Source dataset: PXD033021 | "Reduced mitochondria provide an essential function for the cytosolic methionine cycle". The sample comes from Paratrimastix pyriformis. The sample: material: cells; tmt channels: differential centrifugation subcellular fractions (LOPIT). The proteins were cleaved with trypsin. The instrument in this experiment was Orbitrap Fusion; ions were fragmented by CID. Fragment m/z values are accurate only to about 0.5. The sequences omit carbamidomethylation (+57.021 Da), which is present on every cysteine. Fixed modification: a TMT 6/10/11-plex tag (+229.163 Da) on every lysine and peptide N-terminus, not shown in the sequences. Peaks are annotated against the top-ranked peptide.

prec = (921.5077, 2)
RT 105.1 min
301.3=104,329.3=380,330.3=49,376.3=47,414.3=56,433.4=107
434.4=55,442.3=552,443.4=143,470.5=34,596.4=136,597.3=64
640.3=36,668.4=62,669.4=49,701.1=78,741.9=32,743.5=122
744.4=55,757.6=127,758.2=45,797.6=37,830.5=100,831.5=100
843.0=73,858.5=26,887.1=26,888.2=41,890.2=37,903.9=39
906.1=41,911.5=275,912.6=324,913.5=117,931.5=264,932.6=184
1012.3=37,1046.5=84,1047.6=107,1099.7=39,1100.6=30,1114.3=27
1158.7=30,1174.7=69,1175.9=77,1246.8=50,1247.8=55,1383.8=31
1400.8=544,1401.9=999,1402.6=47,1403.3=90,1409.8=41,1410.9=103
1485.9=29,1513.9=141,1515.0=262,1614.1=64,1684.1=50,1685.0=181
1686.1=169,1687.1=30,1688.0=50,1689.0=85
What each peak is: b2 = 442.3; y10 = 1400.8; b1 = 329.3; precursor-H2O++ = 912.6; b6 = 911.5; y6 = 931.5; y6 13C = 932.6; b2 13C = 443.4; y11 = 1513.9; y3 = 596.4; y11++ = 757.6; y4 = 743.5; y2 = 433.4; a1 = 301.3; y5 = 830.5; y7 = 1046.5; y10++ = 701.1; y8 = 1174.7; y3 13C = 597.3; b4 = 668.4; a2 = 414.3; y4 13C = 744.4; b9 = 1246.8; y1 = 376.3; b10 = 1409.8; b8 = 1099.7; y10-NH3 = 1383.8; b8 13C = 1100.6
Proposed peptide: VLPEQDTSFYGK
How sure: confident
Chemical formula: C79[13C]8H134N16[15N]2O25; Explained intensity: 56%; Bonds covered: 10 of 11; Protein match: Uncharacterized protein (PAPYR_939, A0ABQ8UT62); Measured neutral mass: 1841.001 Da; Order taken from the database: P3-E4